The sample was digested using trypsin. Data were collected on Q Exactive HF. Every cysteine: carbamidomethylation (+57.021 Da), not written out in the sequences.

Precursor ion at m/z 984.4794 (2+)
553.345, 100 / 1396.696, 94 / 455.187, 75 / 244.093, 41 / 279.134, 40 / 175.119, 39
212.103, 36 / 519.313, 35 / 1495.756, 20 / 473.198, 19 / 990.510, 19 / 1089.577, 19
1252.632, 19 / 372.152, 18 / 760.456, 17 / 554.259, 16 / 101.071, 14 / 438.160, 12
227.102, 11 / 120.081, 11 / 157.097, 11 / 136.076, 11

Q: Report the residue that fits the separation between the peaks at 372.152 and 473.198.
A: Observed 101.046, residue mass 101.048, matched to threonine (T).

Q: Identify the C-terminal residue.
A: Lysine (K).

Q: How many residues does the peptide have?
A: Residue count: 19.

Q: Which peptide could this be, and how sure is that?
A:
1. DQQTVGSYVDDAGITTAVK 99%

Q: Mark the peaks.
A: 101.071 is Imm-Q, 136.076 is Imm-Y, 157.097 is int(VG), 244.093 is b2, 372.152 is b3, 455.187 is b4-H2O, 473.198 is b4, 519.313 is y5, 554.259 is b5-H2O, 760.456 is y8, 990.510 is y10, 1089.577 is y11, 1252.632 is y12, 1396.696 is y14, 1495.756 is y15

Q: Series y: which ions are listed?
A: y5, y8, y10, y11, y12, y14 and y15.

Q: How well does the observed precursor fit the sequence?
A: Calculated m/z: 984.4815; error: -2.1 ppm.